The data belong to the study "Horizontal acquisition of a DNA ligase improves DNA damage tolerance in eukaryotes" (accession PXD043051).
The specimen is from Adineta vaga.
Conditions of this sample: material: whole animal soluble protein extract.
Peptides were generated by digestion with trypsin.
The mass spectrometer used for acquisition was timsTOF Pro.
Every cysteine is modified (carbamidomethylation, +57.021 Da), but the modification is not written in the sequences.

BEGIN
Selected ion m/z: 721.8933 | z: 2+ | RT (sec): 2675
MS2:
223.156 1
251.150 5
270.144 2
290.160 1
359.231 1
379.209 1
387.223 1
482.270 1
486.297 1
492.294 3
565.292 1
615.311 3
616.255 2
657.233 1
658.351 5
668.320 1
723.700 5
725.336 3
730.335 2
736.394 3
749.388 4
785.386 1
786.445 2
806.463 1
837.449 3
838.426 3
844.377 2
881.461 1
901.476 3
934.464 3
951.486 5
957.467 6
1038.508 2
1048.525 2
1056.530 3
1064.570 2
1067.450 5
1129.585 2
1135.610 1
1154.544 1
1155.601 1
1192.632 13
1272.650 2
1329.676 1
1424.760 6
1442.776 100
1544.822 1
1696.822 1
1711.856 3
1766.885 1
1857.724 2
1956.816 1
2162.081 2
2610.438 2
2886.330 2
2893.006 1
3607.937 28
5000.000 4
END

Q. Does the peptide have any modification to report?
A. No modification to report.

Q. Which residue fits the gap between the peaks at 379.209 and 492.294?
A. Delta = 113.085; match: leucine or isoleucine (L/I) (residue mass 113.084).

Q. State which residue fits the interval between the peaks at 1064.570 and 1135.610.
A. The residue matching the gap of 71.040 is alanine (A), residue mass 71.037.

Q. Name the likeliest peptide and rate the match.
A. {"HLGAINTVTFVDR": "confident"}

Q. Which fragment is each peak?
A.
m/z 1442.776: precursor
m/z 1192.632: y11
m/z 251.150: b2
m/z 951.486: y8
m/z 837.449: y7
m/z 934.464: y8-NH3
m/z 492.294: b5
m/z 736.394: y6
m/z 1064.570: y9
m/z 806.463: b8
m/z 223.156: a2
m/z 290.160: b3-H2O
m/z 379.209: b4
m/z 1135.610: y10

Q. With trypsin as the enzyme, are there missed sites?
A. The peptide contains none.

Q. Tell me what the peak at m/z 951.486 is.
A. The signal at m/z 951.486 corresponds to y8, namely the last 8 residues (NTVTFVDR), charge 1+.